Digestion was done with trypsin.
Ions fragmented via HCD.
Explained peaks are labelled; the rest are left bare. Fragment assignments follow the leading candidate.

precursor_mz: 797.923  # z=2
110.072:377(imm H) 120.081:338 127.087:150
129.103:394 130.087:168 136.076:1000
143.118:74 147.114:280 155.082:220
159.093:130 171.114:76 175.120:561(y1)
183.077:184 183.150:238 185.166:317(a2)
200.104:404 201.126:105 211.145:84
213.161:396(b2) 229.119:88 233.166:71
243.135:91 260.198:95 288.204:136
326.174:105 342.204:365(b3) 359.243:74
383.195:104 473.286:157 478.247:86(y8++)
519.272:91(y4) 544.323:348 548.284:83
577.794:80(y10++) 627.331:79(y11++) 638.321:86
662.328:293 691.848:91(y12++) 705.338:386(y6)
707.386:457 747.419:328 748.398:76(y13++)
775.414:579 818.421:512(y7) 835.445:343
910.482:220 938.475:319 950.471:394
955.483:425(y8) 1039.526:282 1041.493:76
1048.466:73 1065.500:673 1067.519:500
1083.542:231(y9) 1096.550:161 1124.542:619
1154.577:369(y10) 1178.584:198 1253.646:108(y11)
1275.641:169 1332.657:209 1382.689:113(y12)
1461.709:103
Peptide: VLEVAQHLGENMVR
Confidence: 0.99
Other possibilities: none in contention
Modified residues: none | Monoisotopic mass: 1593.8297 Da | Share of listed intensity explained: 29% | Bond coverage: 10 of 13 | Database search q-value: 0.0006 | Termini: one end was not made by the enzyme | Order not shown by the fragments: G9-E10, N11-V13